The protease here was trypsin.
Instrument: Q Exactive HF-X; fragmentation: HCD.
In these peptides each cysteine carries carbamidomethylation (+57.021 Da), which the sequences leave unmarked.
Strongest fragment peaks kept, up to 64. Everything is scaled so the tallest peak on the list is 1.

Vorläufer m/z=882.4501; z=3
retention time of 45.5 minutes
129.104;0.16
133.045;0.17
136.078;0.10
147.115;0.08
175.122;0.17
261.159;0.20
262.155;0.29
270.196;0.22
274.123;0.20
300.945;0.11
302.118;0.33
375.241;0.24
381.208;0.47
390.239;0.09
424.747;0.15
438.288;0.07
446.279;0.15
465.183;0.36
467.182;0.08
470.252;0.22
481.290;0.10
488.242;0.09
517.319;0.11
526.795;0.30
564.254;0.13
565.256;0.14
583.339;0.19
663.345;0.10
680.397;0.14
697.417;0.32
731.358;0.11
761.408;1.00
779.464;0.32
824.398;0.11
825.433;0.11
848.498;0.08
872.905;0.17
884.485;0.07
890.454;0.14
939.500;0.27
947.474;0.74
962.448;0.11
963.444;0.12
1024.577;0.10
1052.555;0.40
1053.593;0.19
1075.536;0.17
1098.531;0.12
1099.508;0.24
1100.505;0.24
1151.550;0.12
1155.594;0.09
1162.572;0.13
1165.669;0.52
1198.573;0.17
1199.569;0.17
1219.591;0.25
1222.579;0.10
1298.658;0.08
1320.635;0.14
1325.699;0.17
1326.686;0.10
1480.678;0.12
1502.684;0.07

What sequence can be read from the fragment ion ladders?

Taking the precursor at m/z 882.4501 with its charge of 3+, we get a neutral mass of 2644.328 Da.

y ions read from the C-terminal end; the starting point is water plus a proton (19.018):
y1 175.122: +156.104 = R
y2 262.155: +87.033 = S
y3 375.241: +113.086 = L/I
y4 446.279: +71.038 = A
y5 517.319: +71.040 = A
y7 761.408: +244.089 = perhaps D + E, or M(+15.99) + P (order unknown)
y8 890.454: +129.046 = E
y9 947.474: +57.020 = G
y10 1075.536: +128.062 = Q
y11 1162.572: +87.036 = S
y12 1219.591: +57.019 = G
y13 1320.635: +101.044 = T
y14 1480.678: +160.043 = C(+57.02)
What remains between the final y ion and the whole peptide (MH+)? 1164.66 = an open gap

b series (read from the N-terminus; start 1.007, a proton):
b2 270.196: +269.189 = perhaps L/I + R (order unknown)
b4 438.288: +168.092 = perhaps A + P (order unknown)
b6 680.397: +242.109 = perhaps E + L/I, or N + Q (order unknown)
b7 779.464: +99.067 = V
b8 939.500: +160.036 = C(+57.02)
b10 1165.669: +226.169 = possibly L/I + L/I
b11 1325.699: +160.030 = C(+57.02)

These steps get as far as [269.189][168.092][242.109]VC[226.169]CTGSQGE[244.089]AALSR, leaving the gaps open. Mass does not tell L from I, so L stands for either.

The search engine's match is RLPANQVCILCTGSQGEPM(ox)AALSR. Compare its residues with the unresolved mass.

RL weighs 269.185, for the gap of 269.189.
PA weighs 168.090, for the gap of 168.092.
NQ weighs 242.102, for the gap of 242.109.
IL weighs 226.168, for the gap of 226.169.
PM(ox) weighs 244.088, for the gap of 244.089.
Its calculated mass is 2644.288 Da, and the precursor gives 2644.328.

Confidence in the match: 99%
Assigned peaks: {"175.122": "y1 +R", "262.155": "y2 +S", "375.241": "y3 +L", "446.279": "y4 +A", "517.319": "y5 +A", "761.408": "y7 +PM(ox)", "381.208": "y7 2+", "890.454": "y8 +E", "947.474": "y9 +G", "1075.536": "y10 +Q", "1162.572": "y11 +S", "1219.591": "y12 +G", "1320.635": "y13 +T", "1480.678": "y14 +C", "270.196": "b2 +RL", "438.288": "b4 +PA", "680.397": "b6 +NQ", "779.464": "b7 +V", "390.239": "b7 2+", "939.500": "b8 +C", "470.252": "b8 2+", "526.795": "b9 2+ +I", "1165.669": "b10 +L", "583.339": "b10 2+", "1325.699": "b11 +C", "1155.594": "y12-CH4SO", "274.123": "int(CI)", "133.045": "imm(C(cam))"}